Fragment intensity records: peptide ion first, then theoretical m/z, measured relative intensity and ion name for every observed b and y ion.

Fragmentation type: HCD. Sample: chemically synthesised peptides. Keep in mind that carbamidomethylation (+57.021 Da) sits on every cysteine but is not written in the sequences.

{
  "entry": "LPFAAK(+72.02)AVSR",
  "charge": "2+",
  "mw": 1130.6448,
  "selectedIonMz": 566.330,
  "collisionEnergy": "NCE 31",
  "MZ": [175.1190, 211.1441, 262.1510, 358.2125, 361.2194, 432.2565, 461.2613, 509.7876, 632.3726, 700.4028, 703.4097, 771.4399, 774.4468, 870.5084, 921.5153],
  "i": [100, 37, 20, 2, 7, 14, 7, 68, 17, 23, 30, 1, 65, 33, 47],
  "annotation": ["y1", "b2", "y2", "b3", "y3", "y4", "y8 2+", "y9 2+", "y5", "b6", "y6", "b7", "y7", "b8", "y8"]
}

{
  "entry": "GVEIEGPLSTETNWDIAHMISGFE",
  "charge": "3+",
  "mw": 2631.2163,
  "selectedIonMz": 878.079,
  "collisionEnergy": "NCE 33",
  "MZ": [148.0604, 157.0972, 286.1397, 295.1288, 352.1503, 399.2238, 439.1823, 528.2664, 552.2664, 585.2878, 682.3406, 795.4247, 820.3658, 882.4567, 891.4029, 1004.4870, 1112.5470, 1119.5139, 1169.5547, 1305.5933, 1327.6376, 1419.6361, 1520.6838],
  "i": [92, 68, 100, 52, 10, 20, 18, 11, 3, 11, 6, 5, 11, 4, 10, 7, 2, 11, 3, 7, 2, 3, 5],
  "annotation": ["y1", "b2", "b3", "y2", "y3", "b4", "y4", "b5", "y5", "b6", "b7", "b8", "y7", "b9", "y8", "y9", "b11", "y10", "b22 2+", "y11", "b13", "y12", "y13"]
}

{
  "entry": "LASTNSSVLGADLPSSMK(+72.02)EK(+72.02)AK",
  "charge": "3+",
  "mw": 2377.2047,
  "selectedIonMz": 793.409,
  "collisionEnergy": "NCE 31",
  "MZ": [147.1128, 185.1284, 218.1499, 272.1605, 373.2082, 418.2660, 483.2522, 487.2511, 547.3086, 574.2831, 575.2946, 631.8367, 661.3151, 689.3502, 747.4247, 753.3795, 760.3835, 859.4557, 873.4677, 878.4652, 916.4589, 930.4891, 965.4972, 1001.5262, 1052.5293, 1097.5491, 1116.5531, 1116.5569, 1149.5820, 1229.6372, 1262.6660, 1377.6930, 1500.7540, 1505.7516, 1618.8357],
  "i": [36, 18, 6, 6, 1, 13, 3, 6, 16, 2, 85, 7, 3, 7, 23, 4, 23, 1, 10, 14, 1, 1, 11, 3, 32, 9, 16, 16, 100, 4, 3, 3, 1, 3, 2],
  "annotation": ["y1", "b2", "y2", "b3", "b4", "y3", "y7 2+", "b5", "y4", "b6", "y9 2+", "y10 2+", "b7", "y11 2+", "y5", "y13 2+", "b8", "y15 2+", "b9", "y6", "b18 2+", "b10", "y7", "b11", "y8", "y20 2+", "b12", "b21 2+", "y9", "b13", "y10", "y11", "b16", "y13", "y14"]
}

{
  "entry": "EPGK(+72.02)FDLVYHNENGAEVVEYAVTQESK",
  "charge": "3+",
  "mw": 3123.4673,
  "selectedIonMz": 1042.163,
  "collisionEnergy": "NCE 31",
  "MZ": [147.1128, 227.1026, 234.1448, 246.1266, 346.1847, 363.1874, 484.2402, 491.2460, 577.2904, 592.2937, 631.3086, 686.8303, 691.3621, 726.8644, 746.3356, 755.3752, 762.3992, 872.4023, 876.9180, 925.4625, 936.9236, 958.4880, 986.4578, 1002.4689, 1035.9919, 1054.5051, 1084.0005, 1100.5133, 1121.5514, 1133.5348, 1153.5735, 1190.0768, 1217.5635, 1247.5902, 1252.6420, 1258.6102, 1317.6216, 1321.1245, 1381.6846, 1449.6932, 1452.7217, 1489.6881, 1501.6958, 1509.7432, 1615.7388, 1623.7860, 1743.7972, 1752.8286],
  "i": [32, 10, 28, 18, 3, 20, 11, 24, 15, 81, 5, 1, 56, 2, 2, 2, 51, 9, 6, 72, 13, 9, 12, 28, 17, 79, 11, 2, 6, 4, 100, 6, 3, 19, 29, 6, 6, 33, 21, 18, 4, 5, 2, 14, 2, 8, 2, 1],
  "annotation": ["y1", "b2", "y2", "y4 2+", "y6 2+", "y3", "b4", "y4", "y10 2+", "y5", "b5", "b11 2+", "y6", "y13 2+", "b6", "y14 2+", "y7", "b15 2+", "y16 2+", "y8", "b16 2+", "b8", "b17 2+", "y18 2+", "b18 2+", "y9", "y19 2+", "b19 2+", "b9", "y20 2+", "y10", "y21 2+", "b21 2+", "y22 2+", "y11", "b10", "b23 2+", "y23 2+", "y12", "y25 2+", "y13", "b26 2+", "b12", "y14", "b13", "y15", "b15", "y16"]
}